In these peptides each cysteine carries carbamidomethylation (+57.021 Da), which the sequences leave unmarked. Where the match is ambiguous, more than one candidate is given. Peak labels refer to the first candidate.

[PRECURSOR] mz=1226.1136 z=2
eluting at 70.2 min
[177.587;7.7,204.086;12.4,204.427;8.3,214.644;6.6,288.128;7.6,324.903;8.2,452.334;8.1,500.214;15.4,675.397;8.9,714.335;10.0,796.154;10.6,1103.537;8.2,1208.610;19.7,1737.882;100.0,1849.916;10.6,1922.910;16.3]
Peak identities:
1737.882 → y13
714.335 → b7
Interpretation: MAPSRNGM[+15.9949]VLKPHFHKDWQR
Match confidence: 45%
Runners-up: M[+15.9949]APSRNGMVLKPHFHKDWQR, 15%
The doubt is over which residue is modified.
Neutral mass: 2450.213 Da

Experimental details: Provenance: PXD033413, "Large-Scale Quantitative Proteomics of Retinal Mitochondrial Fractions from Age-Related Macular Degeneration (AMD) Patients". The sample originates from Homo sapiens. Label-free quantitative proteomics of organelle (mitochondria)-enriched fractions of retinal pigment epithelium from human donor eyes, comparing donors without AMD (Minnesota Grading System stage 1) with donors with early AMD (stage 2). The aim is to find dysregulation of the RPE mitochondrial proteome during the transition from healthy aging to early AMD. Recorded for this sample: material: retinal pigment epithelium, organelle-enriched fraction; clinical group: early AMD (Minnesota Grading System stage 2). The sample was digested using trypsin. MS instrument: Orbitrap Fusion Lumos.